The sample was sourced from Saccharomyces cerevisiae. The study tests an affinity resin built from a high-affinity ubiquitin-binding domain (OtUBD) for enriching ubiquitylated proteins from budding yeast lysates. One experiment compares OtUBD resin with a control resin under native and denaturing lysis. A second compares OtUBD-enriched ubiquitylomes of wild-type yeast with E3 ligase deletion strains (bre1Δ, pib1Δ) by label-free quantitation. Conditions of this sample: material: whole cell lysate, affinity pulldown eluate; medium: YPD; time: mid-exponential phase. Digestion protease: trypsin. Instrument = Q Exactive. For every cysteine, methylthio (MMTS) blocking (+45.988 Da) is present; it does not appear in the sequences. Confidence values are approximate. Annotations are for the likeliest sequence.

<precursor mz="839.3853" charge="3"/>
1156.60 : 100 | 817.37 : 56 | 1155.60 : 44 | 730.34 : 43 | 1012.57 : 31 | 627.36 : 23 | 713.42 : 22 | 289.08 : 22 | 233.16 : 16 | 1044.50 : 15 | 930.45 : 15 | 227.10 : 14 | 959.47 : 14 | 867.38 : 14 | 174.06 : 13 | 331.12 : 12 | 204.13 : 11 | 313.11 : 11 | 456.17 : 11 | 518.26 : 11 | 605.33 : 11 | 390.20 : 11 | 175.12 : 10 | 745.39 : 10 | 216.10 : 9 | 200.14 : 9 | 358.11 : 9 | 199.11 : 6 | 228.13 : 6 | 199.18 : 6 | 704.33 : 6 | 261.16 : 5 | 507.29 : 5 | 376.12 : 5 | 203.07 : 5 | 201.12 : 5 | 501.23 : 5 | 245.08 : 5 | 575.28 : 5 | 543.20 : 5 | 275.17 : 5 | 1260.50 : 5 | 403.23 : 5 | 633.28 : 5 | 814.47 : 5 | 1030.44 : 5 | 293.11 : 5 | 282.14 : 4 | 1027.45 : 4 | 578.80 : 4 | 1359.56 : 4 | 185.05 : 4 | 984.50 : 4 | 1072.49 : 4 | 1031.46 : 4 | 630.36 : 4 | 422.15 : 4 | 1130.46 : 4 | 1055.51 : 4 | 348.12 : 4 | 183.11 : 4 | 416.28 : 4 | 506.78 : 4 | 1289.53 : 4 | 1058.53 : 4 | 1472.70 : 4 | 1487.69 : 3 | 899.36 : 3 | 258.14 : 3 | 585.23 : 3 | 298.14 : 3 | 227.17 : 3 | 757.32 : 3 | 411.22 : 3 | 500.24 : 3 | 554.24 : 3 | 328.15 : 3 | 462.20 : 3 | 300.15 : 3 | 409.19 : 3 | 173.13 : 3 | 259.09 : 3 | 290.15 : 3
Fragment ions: 275.17 y2 +QK, 518.26 y4 +QD, 633.28 y5 +D, 730.34 y6 +P, 817.37 y7 +S, 409.19 y7 2+, 930.45 y8 +I, 1044.50 y9 +N, 261.16 b2 +FL, 390.20 b3 +E, 575.28 b5 +GQ, 704.33 b6 +E, 867.38 b7 +Y, 1030.44 b8 +Y, 1359.56 b11 +EEA, 258.14 y2-NH3, 500.24 y4-H2O, 501.23 y4-NH3, 1027.45 y9-NH3, 233.16 a2, 282.14 internal LEG-H2O, 300.15 internal LEG, 422.15 internal YEE, 456.17 internal EYY
Potential peptides: {"FLEGQEYYEEALNISPDQDQK": 0.99}
Mods: none | Precursor error: -2.0 ppm | Intensity explained: 32% | Bonds covered: 14 of 20 | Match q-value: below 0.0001 | Residues whose order the peaks leave open: F1-L2, G4-Q5, E9-A11, Q18-D19, Q20-K21